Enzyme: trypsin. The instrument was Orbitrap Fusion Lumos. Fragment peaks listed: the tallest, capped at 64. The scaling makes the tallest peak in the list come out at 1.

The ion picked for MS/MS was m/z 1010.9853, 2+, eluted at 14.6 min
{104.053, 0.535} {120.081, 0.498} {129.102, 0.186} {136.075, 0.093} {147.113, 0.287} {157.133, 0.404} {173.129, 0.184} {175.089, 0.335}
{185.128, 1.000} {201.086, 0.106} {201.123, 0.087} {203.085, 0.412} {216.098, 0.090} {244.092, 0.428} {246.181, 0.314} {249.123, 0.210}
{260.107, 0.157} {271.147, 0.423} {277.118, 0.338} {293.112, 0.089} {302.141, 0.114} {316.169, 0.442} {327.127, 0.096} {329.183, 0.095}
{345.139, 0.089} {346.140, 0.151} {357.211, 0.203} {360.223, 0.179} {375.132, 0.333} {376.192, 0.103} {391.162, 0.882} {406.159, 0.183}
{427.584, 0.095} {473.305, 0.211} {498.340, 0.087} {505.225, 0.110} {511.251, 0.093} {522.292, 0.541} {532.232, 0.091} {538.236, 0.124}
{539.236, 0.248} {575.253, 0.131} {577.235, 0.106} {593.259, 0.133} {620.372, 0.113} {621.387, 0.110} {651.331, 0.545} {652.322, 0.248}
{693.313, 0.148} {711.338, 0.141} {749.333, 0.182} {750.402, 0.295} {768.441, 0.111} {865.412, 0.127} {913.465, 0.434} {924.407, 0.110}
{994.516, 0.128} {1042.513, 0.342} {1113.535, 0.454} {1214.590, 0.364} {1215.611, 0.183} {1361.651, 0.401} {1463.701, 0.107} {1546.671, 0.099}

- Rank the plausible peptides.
    LAMAGDTFTAEYVEFEVK | firm

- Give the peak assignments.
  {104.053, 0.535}[immonium M] {120.081, 0.498}[immonium F] {129.102, 0.186}[y1-H2O] {136.075, 0.093}[immonium Y] {147.113, 0.287}[y1] {157.133, 0.404}[a2] {173.129, 0.184}[unknown] {175.089, 0.335}[int(AM-CO)]
{185.128, 1.000}[b2] {201.086, 0.106}[int(AE)] {201.123, 0.087}[unknown] {203.085, 0.412}[int(AM)] {216.098, 0.090}[unknown] {244.092, 0.428}[int(AGD)] {246.181, 0.314}[y2] {249.123, 0.210}[int(TF)]
{260.107, 0.157}[int(MAG)] {271.147, 0.423}[unknown] {277.118, 0.338}[int(EF)] {293.112, 0.089}[int(EY)] {302.141, 0.114}[unknown] {316.169, 0.442}[b3] {327.127, 0.096}[unknown] {329.183, 0.095}[unknown]
{345.139, 0.089}[int(AGDT)] {346.140, 0.151}[unknown] {357.211, 0.203}[y3-H2O] {360.223, 0.179}[unknown] {375.132, 0.333}[int(MAGD)] {376.192, 0.103}[unknown] {391.162, 0.882}[unknown] {406.159, 0.183}[int(EFE)]
{427.584, 0.095}[unknown] {473.305, 0.211}[unknown] {498.340, 0.087}[unknown] {505.225, 0.110}[int(VEFE)] {511.251, 0.093}[unknown] {522.292, 0.541}[y4] {532.232, 0.091}[unknown] {538.236, 0.124}[unknown]
{539.236, 0.248}[unknown] {575.253, 0.131}[unknown] {577.235, 0.106}[unknown] {593.259, 0.133}[unknown] {620.372, 0.113}[unknown] {621.387, 0.110}[unknown] {651.331, 0.545}[y5] {652.322, 0.248}[unknown]
{693.313, 0.148}[unknown] {711.338, 0.141}[unknown] {749.333, 0.182}[unknown] {750.402, 0.295}[y6] {768.441, 0.111}[unknown] {865.412, 0.127}[unknown] {913.465, 0.434}[y7] {924.407, 0.110}[unknown]
{994.516, 0.128}[unknown] {1042.513, 0.342}[y8] {1113.535, 0.454}[y9] {1214.590, 0.364}[y10] {1215.611, 0.183}[unknown] {1361.651, 0.401}[y11] {1463.701, 0.107}[unknown] {1546.671, 0.099}[unknown]